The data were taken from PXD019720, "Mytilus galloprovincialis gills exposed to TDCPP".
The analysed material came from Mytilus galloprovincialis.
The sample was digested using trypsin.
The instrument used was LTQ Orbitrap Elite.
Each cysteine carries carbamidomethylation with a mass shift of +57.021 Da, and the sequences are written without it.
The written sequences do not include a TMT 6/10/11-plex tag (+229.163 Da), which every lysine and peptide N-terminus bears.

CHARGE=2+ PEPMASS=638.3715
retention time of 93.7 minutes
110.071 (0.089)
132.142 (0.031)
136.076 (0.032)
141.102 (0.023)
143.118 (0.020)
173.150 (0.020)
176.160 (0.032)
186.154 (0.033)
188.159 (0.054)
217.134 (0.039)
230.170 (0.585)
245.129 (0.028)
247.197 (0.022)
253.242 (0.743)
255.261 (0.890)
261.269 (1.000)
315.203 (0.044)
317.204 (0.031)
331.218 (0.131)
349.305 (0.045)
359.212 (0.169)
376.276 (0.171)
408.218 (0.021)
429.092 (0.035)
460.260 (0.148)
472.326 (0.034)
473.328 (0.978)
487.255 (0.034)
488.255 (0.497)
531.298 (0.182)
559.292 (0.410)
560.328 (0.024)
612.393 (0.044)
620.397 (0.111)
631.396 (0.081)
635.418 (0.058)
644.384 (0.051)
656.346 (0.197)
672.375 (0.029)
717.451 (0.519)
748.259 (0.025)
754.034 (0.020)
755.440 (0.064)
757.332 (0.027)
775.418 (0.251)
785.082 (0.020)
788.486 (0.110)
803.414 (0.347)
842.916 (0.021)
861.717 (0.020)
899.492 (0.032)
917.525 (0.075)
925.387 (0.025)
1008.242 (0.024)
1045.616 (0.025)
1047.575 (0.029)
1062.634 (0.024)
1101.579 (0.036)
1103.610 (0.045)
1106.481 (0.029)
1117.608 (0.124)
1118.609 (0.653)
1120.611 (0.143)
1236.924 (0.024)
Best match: EEAPFPK
Match probability: 99%
Could also be: n/a
PTMs: only the fixed ones
Molecular formula: C54[13C]8H96N10[15N]2O16
Calculated mass: 1274.7276 Da
Precursor mass error: +0.6 ppm
Intensity explained: 50%
Backbone bonds with an ion: 6 of 6
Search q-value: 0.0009
Fragment matches:
217.134,int PF-28
230.170,whole tag
245.129,int PF
331.218,a1
359.212,b1
376.276,y1
460.260,a2
473.328,y2
488.255,b2
531.298,a3
559.292,b3
620.397,y3
656.346,b4
717.451,y4
775.418,a5
788.486,y5
803.414,b5
917.525,y6